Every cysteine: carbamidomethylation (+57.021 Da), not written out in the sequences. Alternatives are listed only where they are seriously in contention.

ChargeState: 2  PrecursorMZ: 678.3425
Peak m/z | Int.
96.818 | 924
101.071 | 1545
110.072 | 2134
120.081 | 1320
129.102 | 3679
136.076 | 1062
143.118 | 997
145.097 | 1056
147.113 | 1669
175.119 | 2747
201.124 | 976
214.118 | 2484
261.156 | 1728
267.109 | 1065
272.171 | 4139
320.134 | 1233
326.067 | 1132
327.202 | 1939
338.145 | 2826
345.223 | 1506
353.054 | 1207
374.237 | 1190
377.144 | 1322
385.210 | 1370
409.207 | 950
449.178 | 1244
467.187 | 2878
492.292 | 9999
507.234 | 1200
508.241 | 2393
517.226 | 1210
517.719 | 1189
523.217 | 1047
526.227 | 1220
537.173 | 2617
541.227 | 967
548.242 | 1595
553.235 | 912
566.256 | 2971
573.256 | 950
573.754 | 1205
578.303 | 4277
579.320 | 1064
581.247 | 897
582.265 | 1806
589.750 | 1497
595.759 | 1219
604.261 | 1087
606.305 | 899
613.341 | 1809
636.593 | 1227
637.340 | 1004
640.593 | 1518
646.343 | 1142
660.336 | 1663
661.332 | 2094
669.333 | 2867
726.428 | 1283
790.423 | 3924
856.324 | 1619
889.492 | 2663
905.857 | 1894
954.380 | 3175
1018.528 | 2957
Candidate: EAHEVLAVAM(ox)NR
Confidence in the match: 0.99
Chemical formula: C56H94N18O19S
Theoretical neutral mass: 1354.6663 Da
Precursor mass error: +3.0 ppm
Observed mass: 1354.670 Da
Order not fixed by the main ion series: E1-A2, L6-A7, A9-N11
Matched peaks: 110.072 immonium H, 175.119 y1, 320.134 b3-H2O, 338.145 b3, 449.178 b4-H2O, 467.187 b4, 507.234 y4, 548.242 b5-H2O, 566.256 b5, 578.303 y10²⁺, 606.305 y5, 613.341 y6-CH4SO, 646.343 precursor-CH4SO²⁺, 661.332 b6-H2O, 669.333 precursor-H2O²⁺, 726.428 y7-CH4SO, 790.423 y7, 889.492 y8, 1018.528 y9

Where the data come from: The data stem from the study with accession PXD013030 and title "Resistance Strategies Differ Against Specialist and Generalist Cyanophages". Recorded for this sample: organism: Synechococcus; treatment: cyanophage infection. Enzyme used for proteolysis: trypsin. Acquired on Q Exactive with HCD.